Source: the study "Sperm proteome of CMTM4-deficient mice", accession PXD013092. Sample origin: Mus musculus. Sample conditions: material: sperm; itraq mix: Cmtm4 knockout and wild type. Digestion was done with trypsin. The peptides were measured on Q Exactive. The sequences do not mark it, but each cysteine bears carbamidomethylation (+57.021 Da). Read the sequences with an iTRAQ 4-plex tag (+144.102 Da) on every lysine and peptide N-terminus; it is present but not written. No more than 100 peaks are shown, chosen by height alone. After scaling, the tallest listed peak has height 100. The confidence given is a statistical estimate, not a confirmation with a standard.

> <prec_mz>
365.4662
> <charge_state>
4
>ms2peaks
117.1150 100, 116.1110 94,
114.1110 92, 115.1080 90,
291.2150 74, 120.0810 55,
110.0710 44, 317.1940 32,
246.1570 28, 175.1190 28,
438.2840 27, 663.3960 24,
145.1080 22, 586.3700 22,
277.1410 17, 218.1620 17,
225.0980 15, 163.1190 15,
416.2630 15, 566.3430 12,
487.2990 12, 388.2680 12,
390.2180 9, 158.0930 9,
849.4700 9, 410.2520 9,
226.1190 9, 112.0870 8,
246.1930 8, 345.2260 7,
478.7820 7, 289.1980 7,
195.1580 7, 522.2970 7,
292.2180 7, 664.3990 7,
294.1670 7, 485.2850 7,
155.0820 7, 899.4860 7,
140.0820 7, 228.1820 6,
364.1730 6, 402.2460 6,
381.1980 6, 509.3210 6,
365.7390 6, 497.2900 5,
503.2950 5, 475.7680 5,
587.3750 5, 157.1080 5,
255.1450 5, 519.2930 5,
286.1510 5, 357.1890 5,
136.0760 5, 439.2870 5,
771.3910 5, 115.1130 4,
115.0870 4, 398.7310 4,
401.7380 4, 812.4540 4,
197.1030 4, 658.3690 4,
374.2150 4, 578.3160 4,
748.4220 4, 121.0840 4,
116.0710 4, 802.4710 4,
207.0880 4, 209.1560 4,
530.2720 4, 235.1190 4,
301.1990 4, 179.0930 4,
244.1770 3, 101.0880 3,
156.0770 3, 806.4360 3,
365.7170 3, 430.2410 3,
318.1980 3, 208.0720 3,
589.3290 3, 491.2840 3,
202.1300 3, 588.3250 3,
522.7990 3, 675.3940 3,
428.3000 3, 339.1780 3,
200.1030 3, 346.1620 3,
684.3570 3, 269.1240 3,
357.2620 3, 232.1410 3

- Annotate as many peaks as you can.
  y1 = 291.2150; y2 = 438.2840; y3 = 509.3210; y4 = 566.3430; y5 = 663.3960; y6++ = 410.2520; y7++ = 478.7820; y8++ = 522.2970; b1 = 246.1570; b2 = 317.1940; b3 = 416.2630; b4 = 503.2950; b6++ = 398.7310; b8++ = 475.7680; b10+++ = 390.2180; y6-NH3 = 802.4710; y6-NH3++ = 401.7380; b4-H2O = 485.2850; a1 = 218.1620; a2 = 289.1980; a3 = 388.2680; PG internal = 155.0820; SH-CO internal = 197.1030; SH-H2O internal = 207.0880; SH internal = 225.0980; PGA internal = 226.1190; HR internal = 294.1670; SHR internal = 381.1980; imm(H) = 110.0710; imm(R-NH3) = 112.0870; imm(F) = 120.0810; tag ion = 145.1080; reporter ion = 114.1110; reporter ion = 115.1080; reporter ion = 115.1130; reporter ion = 116.1110; reporter ion = 117.1150; imm(F) isotope = 121.0840; y1 isotope = 292.2180; b2 isotope = 318.1980; y2 isotope = 439.2870; y8++ isotope = 522.7990; y5 isotope = 664.3990

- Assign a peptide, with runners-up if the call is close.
  TAVSHRPGAFK (99%)

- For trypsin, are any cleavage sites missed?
  None present.